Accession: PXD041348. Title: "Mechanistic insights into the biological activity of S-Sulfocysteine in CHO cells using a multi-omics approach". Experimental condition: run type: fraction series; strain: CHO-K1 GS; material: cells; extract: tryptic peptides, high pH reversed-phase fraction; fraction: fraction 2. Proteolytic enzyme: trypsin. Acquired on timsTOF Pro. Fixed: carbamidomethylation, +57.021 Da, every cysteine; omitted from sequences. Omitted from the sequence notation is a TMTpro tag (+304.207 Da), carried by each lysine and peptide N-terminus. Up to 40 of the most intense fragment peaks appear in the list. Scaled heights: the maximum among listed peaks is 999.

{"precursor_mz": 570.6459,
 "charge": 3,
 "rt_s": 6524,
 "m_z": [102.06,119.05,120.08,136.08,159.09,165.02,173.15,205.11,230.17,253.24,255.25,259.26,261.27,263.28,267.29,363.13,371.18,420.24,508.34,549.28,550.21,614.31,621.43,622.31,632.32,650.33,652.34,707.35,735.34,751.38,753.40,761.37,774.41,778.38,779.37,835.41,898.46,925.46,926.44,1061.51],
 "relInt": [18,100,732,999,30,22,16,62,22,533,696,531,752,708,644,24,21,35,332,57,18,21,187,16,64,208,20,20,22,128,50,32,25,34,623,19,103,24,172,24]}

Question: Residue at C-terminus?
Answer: Lysine, K.

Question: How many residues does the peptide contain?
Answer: 9 residues in total.

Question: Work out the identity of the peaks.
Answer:
* 120.08 = immonium F
* 136.08 = immonium Y
* 420.24 = b1
* 508.34 = y2
* 549.28 = b2
* 621.43 = y3
* 632.32 = b3-18
* 650.33 = b3
* 751.38 = a4
* 761.37 = b4-18
* 779.37 = b4
* 926.44 = b5

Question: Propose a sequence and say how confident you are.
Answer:
* DETEFYLGK	99%

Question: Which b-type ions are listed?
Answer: b1, b2, b3, b4 and b5.

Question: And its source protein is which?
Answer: Large ribosomal subunit protein eL33 (Rpl35a, A0A8C2QCV6), residues 37 to 45 (shared; other genes: 5).

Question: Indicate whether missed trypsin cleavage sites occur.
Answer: No missed cleavages.

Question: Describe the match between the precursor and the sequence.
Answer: The deviation from the calculated m/z of 570.6462 is -0.6 ppm.